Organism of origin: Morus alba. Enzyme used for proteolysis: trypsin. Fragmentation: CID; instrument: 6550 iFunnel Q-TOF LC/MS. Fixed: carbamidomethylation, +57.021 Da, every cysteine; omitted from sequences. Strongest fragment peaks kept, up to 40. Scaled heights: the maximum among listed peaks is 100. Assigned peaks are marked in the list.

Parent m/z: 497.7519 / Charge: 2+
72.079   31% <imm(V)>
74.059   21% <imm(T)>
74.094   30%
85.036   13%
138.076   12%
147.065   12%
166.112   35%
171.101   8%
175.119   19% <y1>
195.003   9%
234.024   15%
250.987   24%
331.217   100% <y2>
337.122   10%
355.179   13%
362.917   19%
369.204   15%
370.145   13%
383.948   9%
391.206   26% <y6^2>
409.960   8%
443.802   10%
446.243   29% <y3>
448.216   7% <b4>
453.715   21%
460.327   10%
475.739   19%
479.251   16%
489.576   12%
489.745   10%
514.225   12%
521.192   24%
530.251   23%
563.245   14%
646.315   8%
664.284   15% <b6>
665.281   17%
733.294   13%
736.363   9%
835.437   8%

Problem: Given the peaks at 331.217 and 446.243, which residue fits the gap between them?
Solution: For a gap of 115.026, the match is aspartate (D), with residue mass 115.027.

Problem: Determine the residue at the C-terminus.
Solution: Arginine, i.e. R.

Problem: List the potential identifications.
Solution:
* VNYATDRR, 0.90

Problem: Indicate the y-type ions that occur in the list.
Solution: y1, y2, y3 and y6.

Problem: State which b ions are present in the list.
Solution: b4 and b6.

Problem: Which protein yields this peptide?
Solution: Glycine-rich RNA-binding protein 2 (L484_007114, W9RRE1, Morus notabilis), residues 116 to 123.